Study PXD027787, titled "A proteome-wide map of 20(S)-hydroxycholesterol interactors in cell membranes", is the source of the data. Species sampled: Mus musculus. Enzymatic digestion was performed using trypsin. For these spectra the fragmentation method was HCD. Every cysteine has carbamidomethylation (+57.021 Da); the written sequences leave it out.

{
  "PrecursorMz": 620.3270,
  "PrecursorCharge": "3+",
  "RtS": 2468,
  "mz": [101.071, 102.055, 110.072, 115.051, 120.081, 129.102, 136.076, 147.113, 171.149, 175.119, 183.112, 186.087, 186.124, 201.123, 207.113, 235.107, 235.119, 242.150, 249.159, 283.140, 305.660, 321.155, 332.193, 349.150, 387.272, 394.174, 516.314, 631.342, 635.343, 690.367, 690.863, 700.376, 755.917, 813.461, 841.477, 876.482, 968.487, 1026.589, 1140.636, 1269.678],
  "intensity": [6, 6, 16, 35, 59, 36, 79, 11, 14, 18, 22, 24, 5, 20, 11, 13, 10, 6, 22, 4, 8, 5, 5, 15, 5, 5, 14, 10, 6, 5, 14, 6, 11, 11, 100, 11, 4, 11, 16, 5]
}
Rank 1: (carb)-AAYLQENGKPLDEVLR
Chance of being right: 85%
PTMs: carbamylation on the N-terminus; Molecular formula: C81H131N23O27; Theoretical neutral mass: 1857.9585 Da; Precursor mass error: +0.4 ppm; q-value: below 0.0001; From protein: Annexin A1 (Anxa1, P10107); Location: 82-97; Protein's organism: Mus musculus; Residues the ladder does not order: L4-Q5, G8-K9, P10-L11, V14-L15
Fragment matches:
- 175.119: y1
- 387.272: y3
- 516.314: y4
- 631.342: y5
- 841.477: y7
- 1026.589: y9
- 1140.636: y10
- 1269.678: y11
- 635.343: y11++
- 755.917: y13++
- 115.051: b1
- 186.087: b2
- 349.150: b3
- 690.367: y12-H2O++
- 690.863: y12-NH3++
- 321.155: a3
- 186.124: int(GK)
- 207.113: int(AY-CO)
- 235.107: int(AY)
- 242.150: int(LQ)
- 101.071: immonium Q
- 102.055: immonium E
- 136.076: immonium Y